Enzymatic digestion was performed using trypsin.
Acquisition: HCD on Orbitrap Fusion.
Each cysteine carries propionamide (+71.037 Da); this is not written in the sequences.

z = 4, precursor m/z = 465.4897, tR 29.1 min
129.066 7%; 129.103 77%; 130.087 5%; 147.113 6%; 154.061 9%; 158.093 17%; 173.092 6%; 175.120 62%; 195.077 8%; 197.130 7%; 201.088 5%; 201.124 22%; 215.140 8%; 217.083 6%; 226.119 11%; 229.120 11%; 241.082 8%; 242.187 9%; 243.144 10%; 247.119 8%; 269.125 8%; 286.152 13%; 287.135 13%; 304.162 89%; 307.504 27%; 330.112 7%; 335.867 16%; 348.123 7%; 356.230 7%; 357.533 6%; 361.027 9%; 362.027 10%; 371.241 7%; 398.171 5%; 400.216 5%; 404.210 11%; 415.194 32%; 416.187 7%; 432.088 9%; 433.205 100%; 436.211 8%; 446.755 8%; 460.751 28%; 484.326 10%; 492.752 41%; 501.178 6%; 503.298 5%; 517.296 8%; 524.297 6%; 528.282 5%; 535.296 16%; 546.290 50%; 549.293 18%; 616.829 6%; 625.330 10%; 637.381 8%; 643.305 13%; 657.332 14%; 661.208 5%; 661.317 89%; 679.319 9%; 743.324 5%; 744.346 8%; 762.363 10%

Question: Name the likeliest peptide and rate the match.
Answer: LKNKH[+15.9949]EAM[+15.9949]ITDLEER
Confidence: strong, 85%

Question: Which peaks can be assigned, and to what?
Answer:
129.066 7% ?; 129.103 77% ?; 130.087 5% ?; 147.113 6% ?; 154.061 9% ?; 158.093 17% y1-17; 173.092 6% int EA-28; 175.120 62% y1; 195.077 8% ?; 197.130 7% int IT-18; 201.088 5% int EA; 201.124 22% int DL-28; 215.140 8% int IT; 217.083 6% int TD; 226.119 11% ?; 229.120 11% int DL; 241.082 8% ?; 242.187 9% b2; 243.144 10% int KN; 247.119 8% ?; 269.125 8% ?; 286.152 13% y2-18; 287.135 13% y2-17; 304.162 89% y2; 307.504 27% ?; 330.112 7% int EAM[+15.9949]-18; 335.867 16% ?; 348.123 7% int EAM[+15.9949]; 356.230 7% b3; 357.533 6% ?; 361.027 9% ?; 362.027 10% ?; 371.241 7% int KNK; 398.171 5% ?; 400.216 5% b10^3+; 404.210 11% ?; 415.194 32% y3-18; 416.187 7% ?; 432.088 9% ?; 433.205 100% y3; 436.211 8% ?; 446.755 8% ?; 460.751 28% ?; 484.326 10% b4; 492.752 41% b8^2+; 501.178 6% int H[+15.9949]EAM[+15.9949]; 503.298 5% ?; 517.296 8% ?; 524.297 6% int KNKH[+15.9949]; 528.282 5% y4-18; 535.296 16% ?; 546.290 50% y4; 549.293 18% b9^2+; 616.829 6% ?; 625.330 10% ?; 637.381 8% b5; 643.305 13% y5-18; 657.332 14% b11^2+; 661.208 5% ?; 661.317 89% y5; 679.319 9% ?; 743.324 5% ?; 744.346 8% ?; 762.363 10% y6

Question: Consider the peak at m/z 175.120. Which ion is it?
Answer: m/z: 175.120 | Ion: y1 | Description: the last residue (R), charge 1+

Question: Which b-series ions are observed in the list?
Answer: b2, b3, b4, b5, b8, b9, b10 and b11.

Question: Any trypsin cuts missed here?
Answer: 2 missed, following K2 and K4.

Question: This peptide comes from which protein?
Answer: Myosin-9 (MYH9, P35579), residues 1021 to 1035.